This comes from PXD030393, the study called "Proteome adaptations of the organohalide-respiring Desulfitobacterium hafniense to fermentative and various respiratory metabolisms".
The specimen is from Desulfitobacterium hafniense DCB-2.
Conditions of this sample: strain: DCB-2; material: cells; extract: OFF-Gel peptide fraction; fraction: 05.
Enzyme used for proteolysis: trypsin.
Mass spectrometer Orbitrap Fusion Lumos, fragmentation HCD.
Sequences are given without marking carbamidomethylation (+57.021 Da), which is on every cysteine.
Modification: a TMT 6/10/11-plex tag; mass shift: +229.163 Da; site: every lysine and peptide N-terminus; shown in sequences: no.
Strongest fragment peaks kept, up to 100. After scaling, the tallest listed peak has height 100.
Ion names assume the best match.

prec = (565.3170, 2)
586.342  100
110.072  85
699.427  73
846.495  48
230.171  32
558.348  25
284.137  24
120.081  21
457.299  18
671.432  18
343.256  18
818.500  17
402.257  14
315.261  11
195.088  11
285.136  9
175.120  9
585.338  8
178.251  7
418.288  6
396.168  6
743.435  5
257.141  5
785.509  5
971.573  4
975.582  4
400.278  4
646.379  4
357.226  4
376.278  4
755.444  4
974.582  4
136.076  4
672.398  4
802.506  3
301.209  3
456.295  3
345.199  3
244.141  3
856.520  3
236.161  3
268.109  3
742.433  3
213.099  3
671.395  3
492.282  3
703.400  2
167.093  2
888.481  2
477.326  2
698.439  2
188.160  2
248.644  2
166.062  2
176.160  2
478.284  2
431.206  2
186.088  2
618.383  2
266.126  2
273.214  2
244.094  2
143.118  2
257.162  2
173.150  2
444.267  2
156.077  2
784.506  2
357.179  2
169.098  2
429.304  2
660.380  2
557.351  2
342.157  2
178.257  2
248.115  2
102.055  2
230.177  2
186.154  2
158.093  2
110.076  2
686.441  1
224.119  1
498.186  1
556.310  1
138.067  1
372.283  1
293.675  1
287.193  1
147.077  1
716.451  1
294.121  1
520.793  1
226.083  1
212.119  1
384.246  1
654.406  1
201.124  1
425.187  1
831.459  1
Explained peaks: y1 +H at 156.077; y2 +Q at 284.137; y3 +F at 431.206; b1 +L at 343.256; b3 +QD at 586.342; b4 +I at 699.427; b5 +F at 846.495; y1-18 at 138.067; y2-18 at 266.126; a1 at 315.261; a3 at 558.348; a4 at 671.432; a5 at 818.500; parent-18^2+ at 556.310; int. QD at 244.094; int. QDI at 357.179; immonium H at 110.072; immonium F at 120.081; cleaved tag at 230.171
Top hit: LQDIFQH
Match confidence: 0.80
Could also be: -